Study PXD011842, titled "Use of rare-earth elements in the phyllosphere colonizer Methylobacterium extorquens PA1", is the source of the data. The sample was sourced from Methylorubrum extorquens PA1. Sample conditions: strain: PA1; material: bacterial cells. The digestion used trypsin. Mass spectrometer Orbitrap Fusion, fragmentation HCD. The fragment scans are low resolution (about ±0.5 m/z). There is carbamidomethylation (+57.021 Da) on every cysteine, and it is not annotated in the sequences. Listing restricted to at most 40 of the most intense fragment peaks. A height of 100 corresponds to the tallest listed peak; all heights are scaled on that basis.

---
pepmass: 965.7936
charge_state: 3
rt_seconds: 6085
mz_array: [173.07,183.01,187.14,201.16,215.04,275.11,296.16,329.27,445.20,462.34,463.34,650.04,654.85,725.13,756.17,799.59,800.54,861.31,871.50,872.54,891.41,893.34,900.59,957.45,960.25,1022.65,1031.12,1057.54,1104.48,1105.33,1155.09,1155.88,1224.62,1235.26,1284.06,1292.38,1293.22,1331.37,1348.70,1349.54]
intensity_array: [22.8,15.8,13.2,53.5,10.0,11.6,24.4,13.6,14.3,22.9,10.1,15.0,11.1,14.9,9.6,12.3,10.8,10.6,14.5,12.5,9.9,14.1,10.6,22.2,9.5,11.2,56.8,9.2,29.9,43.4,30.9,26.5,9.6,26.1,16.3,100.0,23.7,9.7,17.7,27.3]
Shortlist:
- VTINCTFFNNSSPDKIADFFDSVTR (fairly confident)
PTMs: only the fixed ones; Chemical formula: C128H191N33O42S; Monoisotopic mass: 2894.3545 Da; Matched intensity: 30%; Source protein: Adenosyl-hopene transferase HpnH (hpnH, A0A1S1P3Y7); Protein positions: 165-189; Protein's organism: Methylorubrum extorquens
Peaks accounted for:
ion	m/z
a2	173.07
b2	201.16
b3-H2O	296.16
y4-NH3	445.20
y4	462.34
y11++ or b11++	650.04
y13++	756.17
y14++ or b14++	799.59
y7	871.50
y17++	957.45
y9	1057.54
y19++	1104.48